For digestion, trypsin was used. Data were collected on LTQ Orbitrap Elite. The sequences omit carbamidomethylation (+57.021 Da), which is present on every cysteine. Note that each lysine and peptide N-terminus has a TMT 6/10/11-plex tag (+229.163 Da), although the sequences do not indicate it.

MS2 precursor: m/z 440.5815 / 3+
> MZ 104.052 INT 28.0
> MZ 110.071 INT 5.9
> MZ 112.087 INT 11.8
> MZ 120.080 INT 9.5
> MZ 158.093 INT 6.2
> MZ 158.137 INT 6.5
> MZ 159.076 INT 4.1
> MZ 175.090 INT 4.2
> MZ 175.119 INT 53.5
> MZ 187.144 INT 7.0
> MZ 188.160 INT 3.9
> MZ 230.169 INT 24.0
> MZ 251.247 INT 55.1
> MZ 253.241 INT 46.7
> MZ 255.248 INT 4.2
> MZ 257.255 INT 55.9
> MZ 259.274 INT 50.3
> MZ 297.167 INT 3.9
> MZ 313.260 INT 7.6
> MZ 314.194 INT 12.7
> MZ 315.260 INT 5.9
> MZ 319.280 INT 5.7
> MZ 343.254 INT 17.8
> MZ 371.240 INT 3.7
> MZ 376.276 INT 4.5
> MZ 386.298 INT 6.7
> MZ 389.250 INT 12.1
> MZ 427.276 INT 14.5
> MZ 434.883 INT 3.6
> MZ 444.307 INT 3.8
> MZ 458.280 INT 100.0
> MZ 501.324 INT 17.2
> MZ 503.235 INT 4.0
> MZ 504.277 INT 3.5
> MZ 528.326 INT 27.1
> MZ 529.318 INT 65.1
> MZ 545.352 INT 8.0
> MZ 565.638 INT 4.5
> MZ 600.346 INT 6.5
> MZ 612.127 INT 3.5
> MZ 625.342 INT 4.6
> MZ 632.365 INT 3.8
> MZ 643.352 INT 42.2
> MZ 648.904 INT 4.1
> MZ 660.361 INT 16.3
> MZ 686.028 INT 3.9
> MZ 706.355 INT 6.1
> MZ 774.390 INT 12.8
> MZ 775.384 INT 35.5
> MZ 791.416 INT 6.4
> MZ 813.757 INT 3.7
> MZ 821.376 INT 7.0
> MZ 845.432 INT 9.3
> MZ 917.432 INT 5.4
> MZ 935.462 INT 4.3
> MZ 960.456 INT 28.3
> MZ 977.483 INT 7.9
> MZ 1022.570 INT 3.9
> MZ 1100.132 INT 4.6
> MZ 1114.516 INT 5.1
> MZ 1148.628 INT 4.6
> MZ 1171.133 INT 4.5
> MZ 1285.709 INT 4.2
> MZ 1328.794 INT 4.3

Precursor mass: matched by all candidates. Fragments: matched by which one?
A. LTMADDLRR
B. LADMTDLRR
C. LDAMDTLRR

The answer is C.

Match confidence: near certain
Peak assignments: b2 = 458.280, b3 = 529.318, y1 = 175.119, y5-NH3 = 643.352, b5 = 775.384, y8-NH3 = 960.456, Imm-M = 104.052, y4-NH3 = 528.326, tag ion = 230.169, b1 = 343.254, a3 = 501.324, b4 = 660.361, y3-NH3 = 427.276, y6-NH3 = 774.390, y2-NH3 = 314.194, Imm-R-NH3 = 112.087, y7-NH3 = 845.432, y4 = 545.352, y8 = 977.483, y6 = 791.416, y1-NH3 = 158.093, a1 = 315.260, y3 = 444.307, a4 = 632.365, internal-TLR = 371.240